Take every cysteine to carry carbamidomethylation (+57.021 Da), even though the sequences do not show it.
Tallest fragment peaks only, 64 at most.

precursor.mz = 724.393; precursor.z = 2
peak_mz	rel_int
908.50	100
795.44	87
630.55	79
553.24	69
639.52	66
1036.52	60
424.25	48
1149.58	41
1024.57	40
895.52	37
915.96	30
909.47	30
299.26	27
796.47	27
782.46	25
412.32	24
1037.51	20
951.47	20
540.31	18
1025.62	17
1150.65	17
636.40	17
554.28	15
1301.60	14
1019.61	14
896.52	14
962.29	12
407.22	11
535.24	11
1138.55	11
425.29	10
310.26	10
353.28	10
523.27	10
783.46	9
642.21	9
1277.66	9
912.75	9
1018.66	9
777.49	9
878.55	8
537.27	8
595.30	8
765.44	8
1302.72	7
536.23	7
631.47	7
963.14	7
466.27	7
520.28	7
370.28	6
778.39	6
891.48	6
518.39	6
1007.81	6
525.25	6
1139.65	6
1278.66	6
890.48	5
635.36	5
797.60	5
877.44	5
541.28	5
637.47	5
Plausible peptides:
- AVQLQLELENYK [99%]
Modifications: none; Elemental formula: C65H106N16O21; Matched intensity: 77%; Bond coverage: 10 of 11; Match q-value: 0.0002; Protein: DNA-binding response regulator (B9G79_15550, A0A1Z3NBR0); Protein's organism: Bdellovibrio bacteriovorus; Order not shown by the fragments: A1-V2
Labelled peaks: y2 310.26; y3 424.25; y4 553.24; y6 795.44; y7 908.50; y8 1036.52; y9 1149.58; y10 1277.66; y10++ 639.52; b3 299.26; b4 412.32; b5 540.31; b7 782.46; b8 895.52; b9 1024.57; b10 1138.55; b11 1301.60; y3-NH3 407.22; y4-H2O 535.24; y7-H2O 890.48; y7-NH3 891.48; b5-NH3 523.27; b6-H2O 635.36; b6-NH3 636.40; b7-NH3 765.44; b8-H2O 877.44; b8-NH3 878.55; y3 isotope 425.29; b5 isotope 541.28; y4 isotope 554.28; b6-NH3 isotope 637.47; b7 isotope 783.46; y6 isotope 796.47; b8 isotope 896.52; y7 isotope 909.47; b9 isotope 1025.62; y8 isotope 1037.51; b10 isotope 1139.65; y9 isotope 1150.65; y10 isotope 1278.66; b11 isotope 1302.72

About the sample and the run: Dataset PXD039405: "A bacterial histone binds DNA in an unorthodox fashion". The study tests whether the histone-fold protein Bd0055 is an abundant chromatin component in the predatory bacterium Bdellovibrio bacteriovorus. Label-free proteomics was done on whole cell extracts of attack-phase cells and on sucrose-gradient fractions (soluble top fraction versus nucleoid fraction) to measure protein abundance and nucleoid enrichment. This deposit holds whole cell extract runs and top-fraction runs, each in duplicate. The sample: organism: Bdellovibrio bacteriovorus; material: cells; extract: sucrose gradient top fraction (soluble cytosolic proteins); method: LTQ Orbitrap Velos, CID, 120 min stepped gradient. enzyme=trypsin. Peptide fragmentation: CID. MS2 resolution: low (0.5 m/z tolerance).